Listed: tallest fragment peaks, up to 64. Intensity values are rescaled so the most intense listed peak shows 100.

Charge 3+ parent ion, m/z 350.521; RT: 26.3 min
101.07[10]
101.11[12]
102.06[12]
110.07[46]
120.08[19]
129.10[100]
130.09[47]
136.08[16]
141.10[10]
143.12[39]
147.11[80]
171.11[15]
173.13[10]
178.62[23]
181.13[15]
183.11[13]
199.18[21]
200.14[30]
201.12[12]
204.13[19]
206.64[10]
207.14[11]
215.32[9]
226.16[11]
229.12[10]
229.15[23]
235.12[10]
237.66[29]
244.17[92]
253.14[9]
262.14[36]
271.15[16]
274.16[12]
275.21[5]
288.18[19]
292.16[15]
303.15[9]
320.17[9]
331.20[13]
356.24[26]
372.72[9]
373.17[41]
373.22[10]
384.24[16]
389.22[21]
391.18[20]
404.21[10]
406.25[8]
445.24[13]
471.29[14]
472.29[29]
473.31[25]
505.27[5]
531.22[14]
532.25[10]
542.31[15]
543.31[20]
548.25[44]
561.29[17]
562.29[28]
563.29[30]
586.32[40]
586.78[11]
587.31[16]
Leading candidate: KYPICNSPK, 99%
Elemental formula: C47H76N12O13S; Matched intensity: 36%; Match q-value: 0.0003; Protein: Receptor-type tyrosine-protein phosphatase zeta (Ptprz1, B9EKR1); Location: 52-60; Order taken from the database: K1-Y2
Peak labels:
y1 +K 147.11
y2 +P 244.17
y3 +S 331.20
y4 +N 445.24
y5 +C 548.25
b2 +KY 292.16
b3 +P 389.22
y1-H2O 129.10
y1-NH3 130.09
y2-H2O 226.16
y5-NH3 531.22
b2-H2O 274.16
b5-H2O 587.31
a1 101.11
immonium Y 136.08

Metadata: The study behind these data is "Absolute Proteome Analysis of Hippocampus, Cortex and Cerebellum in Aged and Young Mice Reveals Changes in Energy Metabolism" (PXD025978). This one is from Mus musculus. Sample conditions: strain: C57BL/10J; extract: SDS lysate, MED FASP LysC and trypsin digest. Digest: trypsin. Fragmentation: HCD; instrument: Q Exactive HF.